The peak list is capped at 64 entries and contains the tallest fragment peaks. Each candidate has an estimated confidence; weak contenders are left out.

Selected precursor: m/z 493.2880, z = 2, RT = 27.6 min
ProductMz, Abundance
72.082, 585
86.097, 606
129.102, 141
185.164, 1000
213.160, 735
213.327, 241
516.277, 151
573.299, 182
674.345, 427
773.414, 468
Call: VLVTGPSGAGK [probable, 90%]
PTMs: none; Precursor error: +1.1 ppm
Explained peaks: 72.08 -> immonium V, 86.10 -> immonium L/I, 129.10 -> y1-18, 185.16 -> a2, 213.16 -> b2, 516.28 -> y6, 573.30 -> y7, 674.35 -> y8, 773.41 -> y9

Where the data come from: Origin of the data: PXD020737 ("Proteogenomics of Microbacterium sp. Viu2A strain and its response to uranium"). The biological source of the sample is Microbacterium sp. The sample: strain: Viu2A. Proteins were proteolysed with trypsin. Tandem mass spectra were obtained on Q Exactive HF.